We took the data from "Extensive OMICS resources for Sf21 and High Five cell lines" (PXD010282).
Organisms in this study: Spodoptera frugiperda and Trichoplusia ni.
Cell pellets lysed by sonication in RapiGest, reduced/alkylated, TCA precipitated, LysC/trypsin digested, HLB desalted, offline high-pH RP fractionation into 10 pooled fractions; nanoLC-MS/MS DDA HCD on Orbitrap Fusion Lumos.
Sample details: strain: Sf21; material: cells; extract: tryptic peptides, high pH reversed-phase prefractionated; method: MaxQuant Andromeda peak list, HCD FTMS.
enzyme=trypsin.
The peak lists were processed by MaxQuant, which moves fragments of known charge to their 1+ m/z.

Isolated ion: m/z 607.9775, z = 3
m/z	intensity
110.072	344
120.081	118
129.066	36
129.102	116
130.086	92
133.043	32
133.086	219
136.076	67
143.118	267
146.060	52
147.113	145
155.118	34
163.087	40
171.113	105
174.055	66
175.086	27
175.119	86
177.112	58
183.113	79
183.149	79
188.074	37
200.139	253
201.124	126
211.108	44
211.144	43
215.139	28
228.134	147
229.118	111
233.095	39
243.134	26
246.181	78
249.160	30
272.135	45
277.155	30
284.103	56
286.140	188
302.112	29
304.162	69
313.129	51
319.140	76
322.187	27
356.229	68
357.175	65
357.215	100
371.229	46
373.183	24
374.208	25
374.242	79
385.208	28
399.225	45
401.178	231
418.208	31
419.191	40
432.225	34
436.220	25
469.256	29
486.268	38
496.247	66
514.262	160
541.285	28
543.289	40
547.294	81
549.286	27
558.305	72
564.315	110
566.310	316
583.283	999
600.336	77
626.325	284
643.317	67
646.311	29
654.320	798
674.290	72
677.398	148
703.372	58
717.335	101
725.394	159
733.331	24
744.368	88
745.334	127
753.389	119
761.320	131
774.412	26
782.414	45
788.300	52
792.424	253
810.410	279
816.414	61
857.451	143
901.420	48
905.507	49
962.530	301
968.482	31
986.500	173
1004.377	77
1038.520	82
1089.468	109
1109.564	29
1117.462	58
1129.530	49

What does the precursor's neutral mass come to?
In daltons, 1820.911, from (m/z − 1.00728) × 3.

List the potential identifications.
RDELC(+57.02)SVGLDLW(+3.99)QVK
Reliability: 90%
Next best: none found

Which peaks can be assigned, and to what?
129.102	y1-H2O+
130.086	y1-NH3+
133.043	Imm-C(cam)
147.113	y1+
246.181	y2+
272.135	b2+
286.140	GLD internal
356.229	y3-H2O+
357.215	y3-NH3+
373.183	a3+
374.242	y3+
385.208	VGLD internal
399.225	GLDL internal
401.178	b3+
418.208	W(+3.99)QV internal
419.191	DLW(+3.99) internal
432.225	LW(+3.99)Q internal
486.268	a4+
496.247	b4-H2O+
514.262	b4+
564.315	y4+
566.310	y10-NH3++
674.290	b5+
677.398	y5+
733.331	a6+
761.320	b6+
774.412	y6-H2O+
792.424	y6+
905.507	y7+
962.530	y8+

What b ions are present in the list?
b2, b3, b4, b5 and b6.